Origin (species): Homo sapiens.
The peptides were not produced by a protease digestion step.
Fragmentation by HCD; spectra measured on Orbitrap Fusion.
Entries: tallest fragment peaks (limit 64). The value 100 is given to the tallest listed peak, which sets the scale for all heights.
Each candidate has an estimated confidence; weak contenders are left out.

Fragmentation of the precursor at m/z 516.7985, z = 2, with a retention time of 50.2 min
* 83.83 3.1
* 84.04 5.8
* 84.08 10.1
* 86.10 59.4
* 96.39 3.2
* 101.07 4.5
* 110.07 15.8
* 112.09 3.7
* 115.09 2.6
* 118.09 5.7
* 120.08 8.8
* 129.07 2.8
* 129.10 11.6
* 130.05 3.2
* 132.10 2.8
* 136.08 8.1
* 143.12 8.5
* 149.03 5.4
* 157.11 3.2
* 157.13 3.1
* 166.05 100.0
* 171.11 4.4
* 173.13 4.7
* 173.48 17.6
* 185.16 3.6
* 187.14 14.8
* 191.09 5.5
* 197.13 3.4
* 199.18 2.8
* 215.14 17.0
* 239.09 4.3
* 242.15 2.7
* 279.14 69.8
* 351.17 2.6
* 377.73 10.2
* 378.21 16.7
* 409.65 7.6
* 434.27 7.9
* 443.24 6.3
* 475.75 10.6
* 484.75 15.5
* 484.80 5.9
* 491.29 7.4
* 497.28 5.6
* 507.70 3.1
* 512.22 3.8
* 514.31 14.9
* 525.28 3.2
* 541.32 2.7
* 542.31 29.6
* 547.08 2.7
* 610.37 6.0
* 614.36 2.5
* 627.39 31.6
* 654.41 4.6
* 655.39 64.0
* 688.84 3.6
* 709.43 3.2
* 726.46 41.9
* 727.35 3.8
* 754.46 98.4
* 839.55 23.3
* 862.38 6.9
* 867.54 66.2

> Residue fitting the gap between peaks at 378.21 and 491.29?
The spacing comes out at 113.08. That corresponds to leucine or isoleucine (L/I), residue mass 113.08.

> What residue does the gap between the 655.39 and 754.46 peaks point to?
A residue mass of 99.07, that of valine (V), matches the observed gap of 99.07.

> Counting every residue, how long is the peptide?
It contains 9 residues.

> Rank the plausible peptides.
RQTGVIVLM(ox) [0.99]

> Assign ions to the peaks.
{"84.04": "imm. Q-NH3", "86.10": "imm. L/I", "101.07": "imm. Q", "112.09": "imm. R-NH3", "166.05": "y1+", "215.14": "y2-CH4SO+", "279.14": "y2+", "377.73": "b7++", "378.21": "y3+", "434.27": "b8++", "443.24": "b4+", "484.80": "precursor-CH4SO++", "491.29": "y4+", "514.31": "a5+", "525.28": "b5-NH3+", "542.31": "b5+", "627.39": "a6+", "655.39": "b6+", "726.46": "a7+", "754.46": "b7+", "839.55": "a8+", "867.54": "b8+"}